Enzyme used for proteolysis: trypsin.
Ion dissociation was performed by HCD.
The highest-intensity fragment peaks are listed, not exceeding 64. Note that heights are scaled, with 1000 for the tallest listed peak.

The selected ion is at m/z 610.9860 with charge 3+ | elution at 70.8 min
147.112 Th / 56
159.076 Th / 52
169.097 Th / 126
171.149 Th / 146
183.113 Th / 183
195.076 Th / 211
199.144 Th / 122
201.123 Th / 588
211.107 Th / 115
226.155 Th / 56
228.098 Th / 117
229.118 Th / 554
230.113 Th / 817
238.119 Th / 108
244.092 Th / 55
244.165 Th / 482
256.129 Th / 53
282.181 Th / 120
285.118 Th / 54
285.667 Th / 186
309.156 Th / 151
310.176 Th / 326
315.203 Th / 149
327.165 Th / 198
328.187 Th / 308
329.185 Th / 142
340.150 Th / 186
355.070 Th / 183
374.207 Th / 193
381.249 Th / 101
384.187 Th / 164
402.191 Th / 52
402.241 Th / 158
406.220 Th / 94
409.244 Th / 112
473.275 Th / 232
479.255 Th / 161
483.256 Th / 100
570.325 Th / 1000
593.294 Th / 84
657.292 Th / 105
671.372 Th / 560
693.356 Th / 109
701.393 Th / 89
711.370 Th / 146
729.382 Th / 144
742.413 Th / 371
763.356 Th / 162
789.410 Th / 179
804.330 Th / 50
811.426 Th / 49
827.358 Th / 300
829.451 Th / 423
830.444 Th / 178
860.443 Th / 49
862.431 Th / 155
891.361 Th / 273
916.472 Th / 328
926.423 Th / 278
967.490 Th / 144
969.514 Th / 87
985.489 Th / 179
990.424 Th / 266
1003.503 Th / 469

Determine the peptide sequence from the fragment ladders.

The precursor's neutral mass is 1829.936 Da, given m/z 610.9860 and charge 3+.

Beginning at water plus a proton (19.018), read the y ions from the C-terminus:
y1 147.112: +128.094 = K
y2 244.165: +97.053 = P
y3 315.203: +71.038 = A
y4 402.241: +87.038 = S
y5 473.275: +71.034 = A
y6 570.325: +97.050 = P
y7 671.372: +101.047 = T
y8 742.413: +71.041 = A
y9 829.451: +87.038 = S
y10 916.472: +87.021 = S
y11 1003.503: +87.031 = S
Mass difference, last y ion to MH+: 827.44 = a gap of unknown composition

The b-ion series, read from the N-terminus, with a start of 1.007 (one proton):
b2 229.118: +228.111 = a gap, perhaps D + L/I, or E + V, or M + P
b3 328.187: +99.069 = V
b ion 729.382: +401.195 = a gap of unknown composition

The complement of y 1003.503 lies 99.07 from b 729.382: V

These singly charged ions give only part of the sequence: [228.111 Da]V[401.195 Da]VSSSATPASAPK.

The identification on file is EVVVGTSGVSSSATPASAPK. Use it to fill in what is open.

228.111 = EV (calculated 228.111)
401.195 = VGTSG (calculated 401.191)
The whole peptide comes to 1829.937 Da, against 1829.936 measured.

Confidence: 99%
Fragment annotation: y1 at 147.11; internal GT at 159.08; internal PA at 169.10; internal VV-CO at 171.15; internal VV at 199.14; a2 at 201.12; b2-H2O at 211.11; y2-H2O at 226.16; b2 at 229.12; internal PAS-H2O at 238.12; y2 at 244.17; internal PAS at 256.13; y6++ at 285.67; b3-H2O at 310.18; y3 at 315.20; internal PASA at 327.17; b3 at 328.19; y4 at 402.24; y9-H2O++ at 406.22; b4-H2O at 409.24; y5 at 473.28; y6 at 570.33; y7 at 671.37; b8-H2O at 711.37; b8 at 729.38; y8 at 742.41; y9-H2O at 811.43; y9 at 829.45; y10 at 916.47; y11-H2O at 985.49; y11 at 1003.50
Probable second peptide in the scan: TQVSM(ox)FDM(ox)TK/2 at m/z 610.27, with b2 at 230.11; b3 at 329.19; y5 at 657.29; y6 at 804.33; y7 at 891.36; y8 at 990.42